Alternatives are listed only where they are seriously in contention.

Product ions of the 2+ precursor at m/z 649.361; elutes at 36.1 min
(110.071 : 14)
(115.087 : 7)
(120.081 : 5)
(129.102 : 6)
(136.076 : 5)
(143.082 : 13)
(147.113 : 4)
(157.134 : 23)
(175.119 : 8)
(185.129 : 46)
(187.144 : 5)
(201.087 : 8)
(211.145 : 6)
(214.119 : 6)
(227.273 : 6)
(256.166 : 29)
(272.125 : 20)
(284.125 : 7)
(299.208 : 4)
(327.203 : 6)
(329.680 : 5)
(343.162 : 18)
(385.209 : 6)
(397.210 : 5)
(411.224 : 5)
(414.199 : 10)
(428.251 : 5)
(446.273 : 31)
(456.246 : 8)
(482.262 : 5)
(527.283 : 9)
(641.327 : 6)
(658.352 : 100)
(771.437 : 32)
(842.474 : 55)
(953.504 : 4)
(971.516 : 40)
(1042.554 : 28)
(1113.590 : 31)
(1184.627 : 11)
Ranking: {"IAAAEALPDAISR": "99%"}
Modifications: none
Chemical formula: C56H96N16O19
Theoretical neutral mass: 1296.7038 Da
Matched intensity: 91%
Cleavages seen: 9 of 12
Measured neutral mass: 1296.707 Da
Stretches of unproven order: P8-D9, A10-S12
Fragment ions:
(110.071 : 14) ?
(115.087 : 7) int(AA-CO)
(120.081 : 5) ?
(129.102 : 6) ?
(136.076 : 5) ?
(143.082 : 13) int(AA)
(147.113 : 4) ?
(157.134 : 23) a(2)
(175.119 : 8) y(1)
(185.129 : 46) b(2)
(187.144 : 5) ?
(201.087 : 8) int(AE)
(211.145 : 6) int(LP)
(214.119 : 6) int(AAA)
(227.273 : 6) ?
(256.166 : 29) b(3)
(272.125 : 20) int(AAE)
(284.125 : 7) int(PDA)
(299.208 : 4) a(4)
(327.203 : 6) b(4)
(329.680 : 5) y(6)^2+
(343.162 : 18) int(AAAE)
(385.209 : 6) int(AEAL)
(397.210 : 5) int(ALPD)
(411.224 : 5) int(EALP)
(414.199 : 10) ?
(428.251 : 5) a(5)
(446.273 : 31) y(4)
(456.246 : 8) b(5)
(482.262 : 5) ?
(527.283 : 9) b(6)
(641.327 : 6) y(6)-NH3
(658.352 : 100) y(6)
(771.437 : 32) y(7)
(842.474 : 55) y(8)
(953.504 : 4) y(9)-H2O
(971.516 : 40) y(9)
(1042.554 : 28) y(10)
(1113.590 : 31) y(11)
(1184.627 : 11) y(12)

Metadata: Cleavage enzyme: trypsin. Fragmentation used: HCD.